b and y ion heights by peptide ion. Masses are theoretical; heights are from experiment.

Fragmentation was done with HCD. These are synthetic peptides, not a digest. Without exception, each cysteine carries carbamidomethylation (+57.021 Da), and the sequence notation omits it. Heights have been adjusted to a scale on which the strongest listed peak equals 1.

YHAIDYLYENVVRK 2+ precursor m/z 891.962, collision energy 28
301.130|1.00 "b2+",303.214|0.06 "y2+",372.167|0.59 "b3+",402.282|0.05 "y3+",485.251|0.17 "b4+",501.351|0.02 "y4+"
600.278|0.22 "b5+",615.394|0.10 "y5+",706.383|0.02 "y11++",741.901|0.13 "y12++",744.436|0.09 "y6+",763.341|0.13 "b6+"
810.431|0.31 "y13++",818.910|0.09 "b13++",876.425|0.13 "b7+",907.500|0.23 "y7+",1020.584|0.17 "y8+",1039.488|0.05 "b8+"
1168.531|0.03 "b9+",1183.647|0.30 "y9+",1282.574|0.02 "b10+",1298.674|0.36 "y10+",1381.642|0.02 "b11+",1411.758|0.29 "y11+"
1480.711|0.03 "b12+",1482.795|0.63 "y12+"

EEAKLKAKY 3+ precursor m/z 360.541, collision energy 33
182.081|1.00 "y1+",255.158|0.07 "y4++",310.176|0.84 "y2+",311.700|0.12 "y5++",375.747|0.31 "y6++",381.213|0.81 "y3+"
411.266|0.48 "y7++",449.771|0.44 "b8++",509.308|0.80 "y4+",622.392|0.73 "y5+"

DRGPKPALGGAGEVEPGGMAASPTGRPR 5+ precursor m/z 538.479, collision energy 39
175.119|0.13 "y1+",243.151|0.01 "y4++",272.135|0.08 "b2+",272.172|0.15 "y2+",293.675|0.01 "y5++",326.182|0.02 "b6++"
329.157|0.03 "b3+",342.201|0.15 "y6++",361.701|0.02 "b7++",385.717|0.13 "y7++",418.243|0.04 "b8++",418.884|0.34 "y13+++"
421.236|0.22 "y8++",426.210|0.02 "b4+",446.754|0.03 "b9++",456.754|0.42 "y9++",475.264|0.07 "b10++",485.294|0.03 "y4+"
510.783|0.09 "b11++",522.274|0.14 "y10++",539.294|0.24 "b12++",550.785|0.36 "y11++",554.305|0.19 "b5+",579.296|1.00 "y12++"
586.342|0.01 "y5+",603.815|0.55 "b13++",627.822|0.97 "y13++",651.357|0.02 "b6+",653.349|0.13 "b14++",683.395|0.17 "y6+"
692.344|0.03 "y14++",717.870|0.03 "b15++",722.394|0.05 "b7+",770.427|0.09 "y7+",806.417|0.02 "y26+++",835.478|0.06 "b8+"
841.464|0.05 "y8+",892.500|0.03 "b9+",912.501|0.04 "y9+",949.521|0.02 "b10+",1020.559|0.02 "b11+",1077.580|0.02 "b12+"
1206.623|0.05 "b13+"

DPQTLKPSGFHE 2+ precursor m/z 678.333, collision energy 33
148.060|0.04 "y1+",213.087|0.16 "b2+",285.119|0.73 "y2+",337.151|0.01 "y6++",341.146|0.18 "b3+",401.198|0.03 "y7++"
432.188|0.06 "y3+",442.193|0.27 "b4+",457.740|0.01 "y8++",489.209|0.08 "y4+",508.264|0.04 "y9++",536.277|0.01 "b10++"
555.277|0.10 "b5+",572.293|0.07 "y10++",576.241|0.09 "y5+",604.807|0.03 "b11++",620.820|0.48 "y11++",673.294|1.00 "y6+"
683.372|0.01 "b6+",780.425|0.01 "b7+",801.389|0.30 "y7+",914.473|0.16 "y8+",924.479|0.01 "b9+",1015.521|0.25 "y9+"
1071.547|0.05 "b10+",1143.579|0.03 "y10+"

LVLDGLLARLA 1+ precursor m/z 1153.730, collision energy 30
359.240|0.02 "y3+",430.277|0.02 "y4+",498.292|0.05 "b5+",543.361|0.01 "y5+",611.376|0.05 "b6+",713.467|1.00 "y7+"
724.460|0.03 "b7+",828.494|0.03 "y8+",951.599|0.11 "b9+",1064.683|0.05 "b10+"

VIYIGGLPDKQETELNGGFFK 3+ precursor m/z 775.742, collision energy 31
147.113|0.25 "y1+",213.160|0.78 "b2+",294.181|0.15 "y2+",376.223|0.49 "b3+",555.293|0.16 "y5+",669.336|0.14 "y6+"
699.357|0.13 "y12++",782.420|0.21 "y7+",805.396|0.77 "y14++",861.938|0.12 "y15++",890.449|0.13 "y16++",911.462|0.17 "y8+"
918.960|1.00 "y17++",975.502|0.52 "y18++",1012.510|0.24 "y9+",1016.523|0.11 "b19++",1057.034|0.54 "y19++",1609.786|0.11 "y14+"

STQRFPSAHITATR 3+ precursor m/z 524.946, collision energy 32
175.119|0.12 "y1+",189.087|0.05 "b2+",347.204|0.10 "y3+",349.701|0.29 "y6++",448.251|1.00 "y4+",506.752|0.52 "b9++"
561.336|0.81 "y5+",563.294|0.05 "b10++",613.817|0.03 "b11++",620.315|0.14 "b5+",692.876|0.08 "y12++",698.394|0.14 "y6+"
804.400|0.11 "b7+",856.464|0.03 "y8+",875.437|0.71 "b8+",1012.496|0.11 "b9+"

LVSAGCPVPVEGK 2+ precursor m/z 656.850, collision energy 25
204.134|0.12 "y2+",213.160|0.42 "b2+",300.192|0.14 "b3+",333.177|0.07 "y3+",363.213|0.01 "y7++",371.229|0.04 "b4+"
428.250|0.05 "b5+",443.229|0.04 "y8++",471.739|0.05 "y9++",507.258|0.01 "y10++",529.298|0.68 "y5+",550.774|0.29 "y11++"
588.281|0.12 "b6+",600.308|0.06 "y12++",628.366|0.02 "y6+",685.334|0.03 "b7+",725.419|0.91 "y7+",784.402|0.16 "b8+"
885.450|0.22 "y8+",942.471|0.48 "y9+",980.523|0.04 "b10+",1013.508|0.25 "y10+",1100.541|1.00 "y11+",1109.566|0.05 "b11+"
1199.609|0.01 "y12+"

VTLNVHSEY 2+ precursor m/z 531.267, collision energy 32
182.081|0.35 "y1+",201.123|1.00 "b2+",311.124|0.01 "y2+",314.207|0.01 "b3+",332.692|0.01 "b6++",374.667|0.01 "y6++"
376.208|0.01 "b7++",398.156|0.04 "y3+",428.250|0.10 "b4+",431.209|0.06 "y7++",440.730|0.01 "b8++",481.733|0.03 "y8++"
527.319|0.02 "b5+",535.215|0.77 "y4+",634.283|0.17 "y5+",664.378|0.02 "b6+",748.326|0.39 "y6+",751.410|0.01 "b7+"
861.410|0.59 "y7+",880.452|0.03 "b8+",962.458|0.40 "y8+"

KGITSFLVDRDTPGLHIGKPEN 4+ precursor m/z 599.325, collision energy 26
133.061|0.40 "y1+",186.124|0.11 "b2+",299.208|0.13 "b3+",359.156|0.52 "y3+",397.711|0.72 "y7++",478.588|0.09 "y13+++"
531.291|0.12 "y10++",544.273|0.65 "y5+",559.322|0.05 "b10++",579.981|0.68 "b16+++",581.814|0.22 "y11++",616.835|0.12 "b11++"
617.676|0.13 "b17+++",634.356|0.05 "b6+",636.671|0.12 "y17+++",636.683|0.12 "b18+++",657.357|0.61 "y6+",665.681|0.18 "y18+++"
667.359|0.10 "b12++",679.381|0.12 "b19+++",699.364|0.53 "y19+++",717.378|0.08 "y13++",737.059|0.17 "y20+++",744.396|0.39 "b14++"
747.440|0.07 "b7+",754.746|0.08 "b21+++",756.066|0.91 "y21+++",774.892|0.08 "y14++",794.416|0.14 "y7+",800.938|1.00 "b15++"
824.426|0.07 "y15++",869.468|0.13 "b16++",880.968|0.11 "y16++",954.502|0.10 "y17++",954.521|0.10 "b18++",998.018|0.07 "y18++"
1048.542|0.09 "y19++"

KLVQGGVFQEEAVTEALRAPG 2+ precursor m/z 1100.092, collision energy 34
173.092|0.18 "y2+",242.186|0.23 "b2+",244.129|0.11 "y3+",341.255|0.54 "b3+",400.230|0.28 "y4+",513.314|0.25 "y5+"
526.335|0.12 "b5+",584.352|0.73 "y6+",608.322|0.12 "b11++",682.425|0.42 "b7+",713.394|0.21 "y7+",814.442|1.00 "y8+"
829.493|0.11 "b8+",913.510|0.44 "y9+",957.552|0.17 "b9+",978.531|0.20 "b18++",984.547|0.60 "y10+",1113.590|0.57 "y11+"
1242.632|0.54 "y12+",1370.691|0.27 "y13+",1517.759|0.38 "y14+"